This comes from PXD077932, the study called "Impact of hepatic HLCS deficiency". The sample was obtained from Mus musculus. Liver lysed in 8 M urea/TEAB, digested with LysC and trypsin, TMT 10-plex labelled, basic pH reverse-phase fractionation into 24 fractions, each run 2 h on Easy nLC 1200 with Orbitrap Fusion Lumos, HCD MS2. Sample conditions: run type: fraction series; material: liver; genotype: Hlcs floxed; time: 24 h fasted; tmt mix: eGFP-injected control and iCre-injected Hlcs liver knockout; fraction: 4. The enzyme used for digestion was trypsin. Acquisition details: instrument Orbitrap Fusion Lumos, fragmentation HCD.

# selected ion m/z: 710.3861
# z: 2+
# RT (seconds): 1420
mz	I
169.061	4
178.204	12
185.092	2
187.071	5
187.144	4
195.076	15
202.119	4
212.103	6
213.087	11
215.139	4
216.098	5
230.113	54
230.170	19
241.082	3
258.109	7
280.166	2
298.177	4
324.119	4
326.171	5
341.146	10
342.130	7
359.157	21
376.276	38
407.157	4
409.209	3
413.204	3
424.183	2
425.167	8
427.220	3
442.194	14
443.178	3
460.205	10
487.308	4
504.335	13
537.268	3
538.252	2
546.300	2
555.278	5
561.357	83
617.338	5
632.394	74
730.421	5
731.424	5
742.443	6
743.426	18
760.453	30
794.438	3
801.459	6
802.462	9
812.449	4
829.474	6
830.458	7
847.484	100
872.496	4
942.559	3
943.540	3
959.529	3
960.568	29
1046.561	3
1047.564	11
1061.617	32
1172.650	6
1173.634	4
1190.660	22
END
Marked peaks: TL-CO internal 187.144 | a2+ 202.119 | b2-H2O+ 212.103 | b2-NH3+ 213.087 | TL internal 215.139 | SQ internal 216.098 | b2+ 230.113 | tag ion 230.170 | QE internal 258.109 | b3-H2O+ 341.146 | b3-NH3+ 342.130 | b3+ 359.157 | y1+ 376.276 | b4-H2O+ 442.194 | b4-NH3+ 443.178 | b4+ 460.205 | y2-NH3+ 487.308 | y2+ 504.335 | b5-H2O+ 555.278 | y3+ 561.357 | y4+ 632.394 | y5-NH3+ 743.426 | y5+ 760.453 | y6-H2O+ 829.474 | y6-NH3+ 830.458 | y6+ 847.484 | y7-H2O+ 942.559 | y7-NH3+ 943.540 | y7+ 960.568 | y8+ 1061.617 | y9-H2O+ 1172.650 | y9-NH3+ 1173.634 | y9+ 1190.660
Candidate: TQETLSQAGQK[+229.1629]
Chance of being right: 99%
PTMs: a TMT 6/10/11-plex tag on K11; Theoretical neutral mass: 1418.7568 Da; Bonds covered: 9 of 10; Protein: Tumor protein D54 (Tpd52l2, Q9CYZ2); Residues: 129-139; Species: Mus musculus